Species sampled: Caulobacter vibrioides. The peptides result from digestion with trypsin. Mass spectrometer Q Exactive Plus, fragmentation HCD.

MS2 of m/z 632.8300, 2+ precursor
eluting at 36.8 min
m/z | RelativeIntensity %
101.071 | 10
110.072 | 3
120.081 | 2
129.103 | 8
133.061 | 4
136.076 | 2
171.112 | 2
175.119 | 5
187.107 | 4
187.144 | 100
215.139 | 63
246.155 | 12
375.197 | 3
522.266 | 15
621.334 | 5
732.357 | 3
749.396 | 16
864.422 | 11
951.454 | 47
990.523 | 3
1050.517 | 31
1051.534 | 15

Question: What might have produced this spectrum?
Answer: TLVSDQVFEAR (secure)

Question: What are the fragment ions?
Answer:
101.071 immonium Q
120.081 immonium F
175.119 y1
187.107 internal-VS
187.144 a2
215.139 b2
246.155 y2
375.197 y3
522.266 y4
621.334 y5
732.357 y6-NH3
749.396 y6
864.422 y7
951.454 y8
1050.517 y9

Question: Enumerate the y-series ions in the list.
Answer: y1, y2, y3, y4, y5, y6, y7, y8 and y9.

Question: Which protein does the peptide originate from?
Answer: Membrane lipoprotein (CCNA_02406, A0A0H3CAD4), residues 167 to 177.

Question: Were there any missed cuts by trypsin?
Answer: No missed sites.

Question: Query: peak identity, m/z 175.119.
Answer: The annotation at m/z 175.119 is y1, which stands for the last residue (R), charge 1+.